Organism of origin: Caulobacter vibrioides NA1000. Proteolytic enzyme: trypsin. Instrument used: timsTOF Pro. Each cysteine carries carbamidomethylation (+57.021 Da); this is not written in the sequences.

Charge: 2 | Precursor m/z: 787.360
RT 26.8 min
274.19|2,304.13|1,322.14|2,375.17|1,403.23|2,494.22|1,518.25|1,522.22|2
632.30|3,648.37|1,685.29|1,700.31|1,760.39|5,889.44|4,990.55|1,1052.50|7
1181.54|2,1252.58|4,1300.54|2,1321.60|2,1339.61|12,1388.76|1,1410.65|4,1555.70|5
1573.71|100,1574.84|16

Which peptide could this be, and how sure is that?
YASAEYEKNDEVR (prob. 0.99)

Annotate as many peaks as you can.
y2 = 274.19, y3 = 403.23, y4 = 518.25, y5 = 632.30, y6 = 760.39, y7 = 889.44, y8 = 1052.50, y9 = 1181.54, y10 = 1252.58, y11 = 1339.61, y12 = 1410.65, b3 = 322.14, b5 = 522.22, b6 = 685.29, b11 = 1300.54, b12(2+) = 700.31, y11-H2O = 1321.60, b3-H2O = 304.13, b4-H2O = 375.17, a5 = 494.22, precursor = 1573.71

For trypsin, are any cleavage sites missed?
The chain stayed uncut after K8, which makes 1.